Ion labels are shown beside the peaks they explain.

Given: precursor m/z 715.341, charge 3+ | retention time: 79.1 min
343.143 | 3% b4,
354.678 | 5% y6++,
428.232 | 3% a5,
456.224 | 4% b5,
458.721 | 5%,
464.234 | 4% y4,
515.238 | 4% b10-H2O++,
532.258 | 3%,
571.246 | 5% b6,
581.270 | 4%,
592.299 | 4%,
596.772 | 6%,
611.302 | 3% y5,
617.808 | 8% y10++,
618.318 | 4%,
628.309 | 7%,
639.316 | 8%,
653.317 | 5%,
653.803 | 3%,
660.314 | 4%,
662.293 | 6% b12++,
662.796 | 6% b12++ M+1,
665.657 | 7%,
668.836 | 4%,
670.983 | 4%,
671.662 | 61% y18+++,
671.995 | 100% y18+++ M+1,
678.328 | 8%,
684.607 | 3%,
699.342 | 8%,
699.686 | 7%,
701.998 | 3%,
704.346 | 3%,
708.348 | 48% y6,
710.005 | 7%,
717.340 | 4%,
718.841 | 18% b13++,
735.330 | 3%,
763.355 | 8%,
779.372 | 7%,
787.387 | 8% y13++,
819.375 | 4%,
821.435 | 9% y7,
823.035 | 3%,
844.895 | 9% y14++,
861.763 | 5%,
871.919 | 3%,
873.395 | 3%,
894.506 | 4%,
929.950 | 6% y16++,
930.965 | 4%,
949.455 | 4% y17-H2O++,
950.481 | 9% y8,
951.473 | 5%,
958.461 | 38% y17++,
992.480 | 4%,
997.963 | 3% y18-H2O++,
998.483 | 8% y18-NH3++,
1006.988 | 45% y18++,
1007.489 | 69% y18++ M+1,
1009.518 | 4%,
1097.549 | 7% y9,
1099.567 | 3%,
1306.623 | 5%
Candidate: MPGGIDTHTHFELPFMGTR, confident
Intensity explained: 74%
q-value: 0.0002

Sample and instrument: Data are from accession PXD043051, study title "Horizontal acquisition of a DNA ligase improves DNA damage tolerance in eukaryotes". The specimen is from Adineta vaga. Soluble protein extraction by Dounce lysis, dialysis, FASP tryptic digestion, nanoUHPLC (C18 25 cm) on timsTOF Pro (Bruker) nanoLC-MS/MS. Experimental condition: material: whole animal soluble protein extract. Peptides were generated by digestion with trypsin. The peptides were measured on timsTOF Pro.